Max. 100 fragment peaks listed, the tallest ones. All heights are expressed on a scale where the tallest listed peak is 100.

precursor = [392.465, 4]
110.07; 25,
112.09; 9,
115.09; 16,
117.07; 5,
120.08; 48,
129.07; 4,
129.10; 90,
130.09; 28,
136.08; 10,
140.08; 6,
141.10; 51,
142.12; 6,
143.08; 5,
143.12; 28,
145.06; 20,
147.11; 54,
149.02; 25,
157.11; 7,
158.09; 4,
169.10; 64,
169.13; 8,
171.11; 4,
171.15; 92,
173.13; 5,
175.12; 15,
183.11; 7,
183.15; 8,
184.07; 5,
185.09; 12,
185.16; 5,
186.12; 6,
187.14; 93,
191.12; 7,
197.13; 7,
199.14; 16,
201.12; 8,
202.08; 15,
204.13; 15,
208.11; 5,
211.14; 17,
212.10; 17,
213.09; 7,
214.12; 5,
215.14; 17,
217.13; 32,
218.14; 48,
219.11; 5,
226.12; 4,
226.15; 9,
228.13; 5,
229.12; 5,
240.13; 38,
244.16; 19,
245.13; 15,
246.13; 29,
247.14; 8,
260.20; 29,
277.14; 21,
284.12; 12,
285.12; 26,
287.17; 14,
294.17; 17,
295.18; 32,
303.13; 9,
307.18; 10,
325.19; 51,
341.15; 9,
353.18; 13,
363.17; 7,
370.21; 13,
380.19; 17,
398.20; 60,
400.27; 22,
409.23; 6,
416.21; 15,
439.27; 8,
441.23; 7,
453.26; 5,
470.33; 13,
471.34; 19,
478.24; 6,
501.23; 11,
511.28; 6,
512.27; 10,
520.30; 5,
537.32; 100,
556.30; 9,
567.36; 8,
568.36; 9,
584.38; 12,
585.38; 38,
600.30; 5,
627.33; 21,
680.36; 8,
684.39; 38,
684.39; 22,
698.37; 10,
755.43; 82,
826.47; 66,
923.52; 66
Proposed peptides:
* TLSGGIDPAAFHRPK | 0.99
Molecular formula: C70H111N21O20
Calculated mass: 1565.8314 Da
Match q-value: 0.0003
Measured neutral mass: 1565.831 Da
Labelled peaks: 110.07 immonium H | 112.09 immonium R-NH3 | 120.08 immonium F | 129.10 y1-H2O | 130.09 y1-NH3 | 147.11 y1 | 184.07 SGG-H2O internal | 187.14 a2 | 197.13 b2-H2O | 202.08 SGG internal | 215.14 b2 | 226.15 y2-H2O | 228.13 GGI internal | 240.13 PAA internal | 244.16 y2 | 284.12 DPA internal | 398.20 b5-H2O | 400.27 y3 | 416.21 b5 | 441.23 FHR internal | 511.28 b6-H2O | 512.27 AFHR internal | 520.30 y4-NH3 | 537.32 y4 | 680.36 PAAFHR internal | 684.39 y5 | 755.43 y6 | 826.47 y7 | 923.52 y8

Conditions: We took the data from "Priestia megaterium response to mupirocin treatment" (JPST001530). Taxon: Priestia megaterium NBRC 15308 = ATCC 14581. Recorded for this sample: strain: NBRC 15308 (ATCC 14581). The protease here was trypsin. Spectra from Q Exactive.